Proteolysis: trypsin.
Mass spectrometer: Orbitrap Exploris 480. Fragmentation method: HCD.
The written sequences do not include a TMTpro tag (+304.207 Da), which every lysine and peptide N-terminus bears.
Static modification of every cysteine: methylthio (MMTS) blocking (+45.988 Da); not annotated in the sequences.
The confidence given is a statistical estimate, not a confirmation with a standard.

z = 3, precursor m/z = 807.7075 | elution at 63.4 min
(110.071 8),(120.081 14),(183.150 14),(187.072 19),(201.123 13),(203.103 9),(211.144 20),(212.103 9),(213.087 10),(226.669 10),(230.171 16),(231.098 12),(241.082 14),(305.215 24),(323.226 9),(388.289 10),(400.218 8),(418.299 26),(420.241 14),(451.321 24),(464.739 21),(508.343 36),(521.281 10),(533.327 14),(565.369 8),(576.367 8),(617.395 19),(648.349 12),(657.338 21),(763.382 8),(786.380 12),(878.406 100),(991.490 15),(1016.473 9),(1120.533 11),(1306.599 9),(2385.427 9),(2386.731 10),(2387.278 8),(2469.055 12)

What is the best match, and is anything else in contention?
  DIDDDLEGEVTEECGK - confident

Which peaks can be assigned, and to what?
187.072 -> internal EG, 201.123 -> internal VT, 203.103 -> internal TE-28, 213.087 -> internal TE-18, 231.098 -> internal TE, 305.215 -> tag ion, 420.241 -> b1, 451.321 -> y1, 508.343 -> y2, 533.327 -> b2, 648.349 -> b3, 657.338 -> y3, 763.382 -> b4, 786.380 -> y4, 878.406 -> b5, 991.490 -> b6, 1016.473 -> y6, 1120.533 -> b7, 1306.599 -> b9

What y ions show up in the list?
y1, y2, y3, y4 and y6.

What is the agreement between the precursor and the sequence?
Error -8.8 ppm vs. calculated m/z 807.7146.

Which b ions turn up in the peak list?
b1, b2, b3, b4, b5, b6, b7 and b9.

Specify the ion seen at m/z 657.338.
Peak at m/z 657.338, assigned y3: the last 3 residues (CGK), charge 1+.